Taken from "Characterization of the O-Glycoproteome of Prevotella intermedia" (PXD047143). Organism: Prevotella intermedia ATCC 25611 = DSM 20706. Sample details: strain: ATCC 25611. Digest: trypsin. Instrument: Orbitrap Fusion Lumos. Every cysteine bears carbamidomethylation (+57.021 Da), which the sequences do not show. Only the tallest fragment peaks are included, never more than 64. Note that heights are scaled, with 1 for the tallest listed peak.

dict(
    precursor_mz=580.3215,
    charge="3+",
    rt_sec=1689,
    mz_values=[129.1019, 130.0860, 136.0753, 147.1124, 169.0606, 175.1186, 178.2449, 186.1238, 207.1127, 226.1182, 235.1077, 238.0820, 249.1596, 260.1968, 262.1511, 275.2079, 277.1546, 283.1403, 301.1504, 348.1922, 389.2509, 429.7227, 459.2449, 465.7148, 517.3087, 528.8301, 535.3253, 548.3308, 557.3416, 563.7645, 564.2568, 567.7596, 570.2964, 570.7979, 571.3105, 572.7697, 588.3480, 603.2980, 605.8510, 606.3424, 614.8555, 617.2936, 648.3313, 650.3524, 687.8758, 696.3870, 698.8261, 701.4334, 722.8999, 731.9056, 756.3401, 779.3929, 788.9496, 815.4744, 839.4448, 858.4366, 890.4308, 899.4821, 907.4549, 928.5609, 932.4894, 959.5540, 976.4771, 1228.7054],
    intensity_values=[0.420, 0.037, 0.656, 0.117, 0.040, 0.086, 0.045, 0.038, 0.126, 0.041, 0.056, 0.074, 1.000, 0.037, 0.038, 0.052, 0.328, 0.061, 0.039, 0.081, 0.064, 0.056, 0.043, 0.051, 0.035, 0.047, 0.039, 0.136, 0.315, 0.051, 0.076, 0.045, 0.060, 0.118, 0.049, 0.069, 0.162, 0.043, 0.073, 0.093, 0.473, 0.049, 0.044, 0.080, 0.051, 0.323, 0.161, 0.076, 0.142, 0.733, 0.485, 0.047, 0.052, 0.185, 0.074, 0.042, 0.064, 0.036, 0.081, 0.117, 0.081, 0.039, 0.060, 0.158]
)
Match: YIAYN(deam)GKINIAQNKK (prob. 0.99)
PTMs: deamidation on N5; Formula: C79H127N21O23; Theoretical neutral mass: 1737.9414 Da; Mass error: +0.7 ppm; Cleavages seen: 13 of 14; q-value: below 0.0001; Measured neutral mass: 1737.943 Da
Peak labels: y1-H2O 129.1019; y1-NH3 130.0860; imm(Y) 136.0753; y1 147.1124; internal-GK 186.1238; internal-AY-CO 207.1127; internal-AY 235.1077; a2 249.1596; y2 275.2079; b2 277.1546; internal-N(deam)GK 301.1504; b3 348.1922; y3 389.2509; y4 517.3087; y9²⁺ 528.8301; y10²⁺ 557.3416; y5 588.3480; y11-NH3²⁺ 606.3424; y11²⁺ 614.8555; y12-NH3²⁺ 687.8758; y12²⁺ 696.3870; y6 701.4334; y13²⁺ 731.9056; y7 815.4744; b8-NH3 907.4549; y8 928.5609; y11 1228.7054